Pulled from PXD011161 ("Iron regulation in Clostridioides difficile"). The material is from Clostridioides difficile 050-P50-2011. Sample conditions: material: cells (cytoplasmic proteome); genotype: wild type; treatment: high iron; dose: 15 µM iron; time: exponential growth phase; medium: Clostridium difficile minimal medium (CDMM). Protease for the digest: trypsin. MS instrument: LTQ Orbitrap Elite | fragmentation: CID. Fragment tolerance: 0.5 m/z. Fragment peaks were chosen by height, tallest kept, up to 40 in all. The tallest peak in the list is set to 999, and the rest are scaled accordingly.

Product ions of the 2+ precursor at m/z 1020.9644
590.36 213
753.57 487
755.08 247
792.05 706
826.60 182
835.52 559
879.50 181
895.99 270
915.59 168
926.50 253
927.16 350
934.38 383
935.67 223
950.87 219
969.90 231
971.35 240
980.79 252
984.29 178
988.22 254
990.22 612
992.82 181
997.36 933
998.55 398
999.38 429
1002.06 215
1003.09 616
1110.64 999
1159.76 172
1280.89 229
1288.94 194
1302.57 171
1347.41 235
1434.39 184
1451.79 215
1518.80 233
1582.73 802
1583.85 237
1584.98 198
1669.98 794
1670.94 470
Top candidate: GNTVSPM[+15.9949]DIIDEYGADTAR, 99%
Mods: oxidation on M7
Theoretical neutral mass: 2039.9106 Da
Organism: Clostridioides difficile
Neutral mass: 2039.914 Da
Peak labels: 590.36 (y6), 753.57 (y7), 997.36 (y9), 1110.64 (y10), 1582.73 (y14), 792.05 (y14++), 1669.98 (y15), 835.52 (y15++), 935.67 (y17++), 992.82 (y18++), 1159.76 (b11), 1451.79 (b13), 826.60 (y15-H2O++), 926.50 (y17-H2O++), 998.55 (y9 isotope), 1583.85 (y14 isotope), 1670.94 (y15 isotope)